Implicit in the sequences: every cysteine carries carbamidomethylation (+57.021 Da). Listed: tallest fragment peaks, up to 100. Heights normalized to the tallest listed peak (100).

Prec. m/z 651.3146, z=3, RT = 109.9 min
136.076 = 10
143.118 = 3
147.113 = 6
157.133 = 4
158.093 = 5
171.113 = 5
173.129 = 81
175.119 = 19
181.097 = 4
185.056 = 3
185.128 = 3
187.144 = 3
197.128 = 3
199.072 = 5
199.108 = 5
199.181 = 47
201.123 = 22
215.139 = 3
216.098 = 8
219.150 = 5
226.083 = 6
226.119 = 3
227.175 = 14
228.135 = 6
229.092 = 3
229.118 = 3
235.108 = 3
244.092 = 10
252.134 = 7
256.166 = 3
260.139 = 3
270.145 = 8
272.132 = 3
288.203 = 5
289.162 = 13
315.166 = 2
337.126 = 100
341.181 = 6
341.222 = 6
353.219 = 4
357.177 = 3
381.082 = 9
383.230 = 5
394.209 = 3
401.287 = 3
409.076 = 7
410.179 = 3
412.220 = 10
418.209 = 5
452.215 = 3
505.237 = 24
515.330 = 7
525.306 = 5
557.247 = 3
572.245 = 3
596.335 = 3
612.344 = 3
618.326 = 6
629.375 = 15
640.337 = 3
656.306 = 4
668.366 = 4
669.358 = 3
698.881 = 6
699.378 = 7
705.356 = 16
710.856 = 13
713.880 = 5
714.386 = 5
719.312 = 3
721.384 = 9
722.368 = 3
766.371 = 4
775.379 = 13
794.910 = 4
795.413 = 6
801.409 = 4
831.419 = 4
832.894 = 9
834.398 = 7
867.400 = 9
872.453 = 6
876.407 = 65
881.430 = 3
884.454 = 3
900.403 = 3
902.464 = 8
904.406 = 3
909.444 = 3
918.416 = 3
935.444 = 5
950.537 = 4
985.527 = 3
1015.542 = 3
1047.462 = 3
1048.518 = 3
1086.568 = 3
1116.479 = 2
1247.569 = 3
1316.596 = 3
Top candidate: SLSDETRDLTESLSEGGR, 99%
Elemental formula: C77H130N24O35; Calculated monoisotopic mass: 1950.9130 Da; Cleavages seen: 13 of 17; Source protein: Myosin-2 (myo-2, P12845); Residues: 1520-1537; Species: Caenorhabditis elegans; Measured neutral mass: 1950.922 Da; Order not fixed by the main ion series: S1-L2, T6-D8
Annotation: 175.119 is y1, 289.162 is y3, 418.209 is y4, 505.237 is y5, 618.326 is y6, 705.356 is y7, 834.398 is y8, 935.444 is y9, 1048.518 is y10, 710.856 is y13^2+, 775.379 is y14^2+, 832.894 is y15^2+, 876.407 is y16^2+, 201.123 is b2, 904.406 is b8, 1247.569 is b11, 158.093 is y1-17, 272.132 is y3-17, 918.416 is y9-17, 766.371 is y14-18^2+, 867.400 is y16-18^2+, 270.145 is b3-18, 1316.596 is b12-18, 173.129 is a2, 187.144 is int. LT-28, 197.128 is int. LT-18, 215.139 is int. LT, 226.083 is int. EGG-18, 229.118 is int. DL, 244.092 is int. EGG

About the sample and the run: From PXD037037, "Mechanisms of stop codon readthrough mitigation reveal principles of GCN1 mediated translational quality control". The study covers Caenorhabditis elegans and Homo sapiens. Digestion was done with trypsin. The instrument in this experiment was Q Exactive HF; ions were fragmented by HCD.